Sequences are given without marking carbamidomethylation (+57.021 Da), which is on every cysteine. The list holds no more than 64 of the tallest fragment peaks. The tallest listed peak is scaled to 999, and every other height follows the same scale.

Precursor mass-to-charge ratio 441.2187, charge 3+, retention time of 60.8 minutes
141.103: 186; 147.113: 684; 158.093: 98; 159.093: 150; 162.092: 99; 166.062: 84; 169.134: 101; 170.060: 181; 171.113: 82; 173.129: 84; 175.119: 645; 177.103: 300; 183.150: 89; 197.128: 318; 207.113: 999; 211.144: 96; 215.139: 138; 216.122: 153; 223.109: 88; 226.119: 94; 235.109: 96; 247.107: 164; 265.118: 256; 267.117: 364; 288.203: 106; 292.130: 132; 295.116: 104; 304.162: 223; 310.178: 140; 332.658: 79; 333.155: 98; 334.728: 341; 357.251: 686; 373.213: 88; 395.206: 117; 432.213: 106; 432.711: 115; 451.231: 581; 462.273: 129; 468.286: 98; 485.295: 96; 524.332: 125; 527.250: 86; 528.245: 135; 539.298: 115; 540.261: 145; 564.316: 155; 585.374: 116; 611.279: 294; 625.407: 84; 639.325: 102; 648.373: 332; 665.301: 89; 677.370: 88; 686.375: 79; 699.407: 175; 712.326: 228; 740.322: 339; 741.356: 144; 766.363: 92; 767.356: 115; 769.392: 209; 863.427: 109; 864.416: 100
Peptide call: ELDRDELFER (99%)
Mods: none; Molecular formula: C56H88N16O21; Calculated mass: 1320.6310 Da; Precursor mass error: +2.5 ppm; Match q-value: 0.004
Fragment assignments:
ion	m/z
y1-NH3	158.09
y1	175.12
a2	215.14
y3++	226.12
y2	304.16
y3	451.23
y8++	540.26
y4	564.32
b5-H2O	611.28
b6-H2O	740.32

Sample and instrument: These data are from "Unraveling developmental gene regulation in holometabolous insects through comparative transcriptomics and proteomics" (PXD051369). The sample is from Bombyx mori. Conditions of this sample: material: whole animal; time: egg, freshly laid (white); stage: egg. Digested with trypsin. Instrument and fragmentation method: Orbitrap Exploris 480, HCD.